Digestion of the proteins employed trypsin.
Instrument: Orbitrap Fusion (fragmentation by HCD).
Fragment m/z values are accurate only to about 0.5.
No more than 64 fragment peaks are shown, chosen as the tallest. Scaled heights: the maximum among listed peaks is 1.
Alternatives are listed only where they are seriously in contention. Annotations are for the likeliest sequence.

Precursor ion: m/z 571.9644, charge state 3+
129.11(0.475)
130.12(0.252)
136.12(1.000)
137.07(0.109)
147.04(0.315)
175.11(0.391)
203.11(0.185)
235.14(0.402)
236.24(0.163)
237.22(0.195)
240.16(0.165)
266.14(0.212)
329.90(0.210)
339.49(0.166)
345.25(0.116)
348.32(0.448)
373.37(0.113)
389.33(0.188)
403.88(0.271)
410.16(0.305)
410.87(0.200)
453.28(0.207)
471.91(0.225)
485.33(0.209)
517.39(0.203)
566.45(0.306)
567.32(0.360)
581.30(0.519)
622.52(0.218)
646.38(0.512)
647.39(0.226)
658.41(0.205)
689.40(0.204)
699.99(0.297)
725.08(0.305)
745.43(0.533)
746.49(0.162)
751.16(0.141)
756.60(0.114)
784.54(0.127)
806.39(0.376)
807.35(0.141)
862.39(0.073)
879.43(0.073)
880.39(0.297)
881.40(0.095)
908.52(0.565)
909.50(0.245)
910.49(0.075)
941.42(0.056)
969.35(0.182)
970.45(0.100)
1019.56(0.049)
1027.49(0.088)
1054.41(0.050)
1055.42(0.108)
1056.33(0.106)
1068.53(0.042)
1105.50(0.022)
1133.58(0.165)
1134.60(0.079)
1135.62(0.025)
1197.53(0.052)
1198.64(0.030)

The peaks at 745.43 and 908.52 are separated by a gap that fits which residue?
Spacing 163.09 -> tyrosine (Y), residue mass 163.06.

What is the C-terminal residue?
Lysine, symbol K.

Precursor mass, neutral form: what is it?
It is 1712.871 Da, since (m/z − 1.00728) × 3 gives that value.

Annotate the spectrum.
129.11	y1-H2O
136.12	Imm-Y
147.04	y1
175.11	a2
203.11	b2
373.37	y6^2
389.33	y3
403.88	b7^2
453.28	b4
485.33	b8^2
517.39	y4
567.32	y9^2
581.30	b5
622.52	y10-H2O^2
646.38	y5
647.39	y5+i
699.99	y11^2
745.43	y6
746.49	y6+i
756.60	y12^2
784.54	b13^2
806.39	b7
807.35	b7+i
908.52	y7
909.50	y7+i
941.42	a8
969.35	b8
970.45	b8+i
1019.56	y8-NH3
1068.53	b9
1133.58	y9
1134.60	y9+i
1197.53	b10
1198.64	b10+i

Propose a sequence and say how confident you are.
DSLHQPQYVEKLEK [0.99]

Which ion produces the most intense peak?
The peak at m/z 136.12 belongs to Imm-Y, i.e. the immonium ion of tyrosine.

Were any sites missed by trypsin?
Total missed: 1 (after K11).

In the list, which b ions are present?
b2, b4, b5, b7, b8, b9, b10 and b13.